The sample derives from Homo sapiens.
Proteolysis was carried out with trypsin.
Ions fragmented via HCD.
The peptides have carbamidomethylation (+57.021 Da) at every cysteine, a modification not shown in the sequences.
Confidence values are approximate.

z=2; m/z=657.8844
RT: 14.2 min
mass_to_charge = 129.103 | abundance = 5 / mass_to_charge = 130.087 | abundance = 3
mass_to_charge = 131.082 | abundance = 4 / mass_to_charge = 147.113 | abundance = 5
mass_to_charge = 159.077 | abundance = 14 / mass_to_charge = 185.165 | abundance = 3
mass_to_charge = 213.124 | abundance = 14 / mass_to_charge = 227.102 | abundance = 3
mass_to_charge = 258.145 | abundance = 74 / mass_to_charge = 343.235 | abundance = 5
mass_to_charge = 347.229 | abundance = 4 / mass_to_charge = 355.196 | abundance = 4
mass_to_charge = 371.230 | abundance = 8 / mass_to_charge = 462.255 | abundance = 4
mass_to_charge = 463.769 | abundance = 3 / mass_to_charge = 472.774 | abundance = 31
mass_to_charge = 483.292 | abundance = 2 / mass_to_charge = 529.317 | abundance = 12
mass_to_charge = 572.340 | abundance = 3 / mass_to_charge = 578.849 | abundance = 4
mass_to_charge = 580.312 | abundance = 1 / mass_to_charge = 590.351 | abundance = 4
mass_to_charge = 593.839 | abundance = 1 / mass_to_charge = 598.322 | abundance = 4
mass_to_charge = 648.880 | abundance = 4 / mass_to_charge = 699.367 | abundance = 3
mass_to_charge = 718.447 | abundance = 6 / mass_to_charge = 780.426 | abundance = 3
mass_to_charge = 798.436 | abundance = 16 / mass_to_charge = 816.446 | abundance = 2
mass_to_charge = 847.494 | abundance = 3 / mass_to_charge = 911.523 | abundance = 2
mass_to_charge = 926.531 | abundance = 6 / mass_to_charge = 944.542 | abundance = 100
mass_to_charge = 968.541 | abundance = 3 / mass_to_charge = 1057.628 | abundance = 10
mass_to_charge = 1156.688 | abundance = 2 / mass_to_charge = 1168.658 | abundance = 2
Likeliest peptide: SAVIPEKKDTVK, 0.99
PTMs: none
Formula: C58H103N15O19
Calculated monoisotopic mass: 1313.7555 Da
Precursor error: -0.9 ppm
Explained intensity: 88%
Backbone bonds with an ion: 9 of 11
From protein: STAM-binding protein (STAMBP, O95630)
Species: Homo sapiens
Observed mass: 1313.754 Da
Order taken from the database: S1-A2, T10-V11
Annotation: {"129.103": "y1-H2O", "130.087": "y1-NH3", "131.082": "a2", "147.113": "y1", "159.077": "b2", "227.102": "PE internal", "258.145": "b3", "343.235": "a4", "347.229": "y3", "355.196": "PEK internal", "371.230": "b4", "462.255": "y4", "463.769": "y8-H2O^2", "472.774": "y8^2", "483.292": "PEKK internal", "529.317": "y9^2", "572.340": "y5-H2O", "578.849": "y10^2", "590.351": "y5", "598.322": "PEKKD internal", "648.880": "prec-H2O^2", "699.367": "PEKKDT internal", "718.447": "y6", "847.494": "y7", "926.531": "y8-H2O", "944.542": "y8", "968.541": "b9", "1057.628": "y9", "1156.688": "y10", "1168.658": "b11"}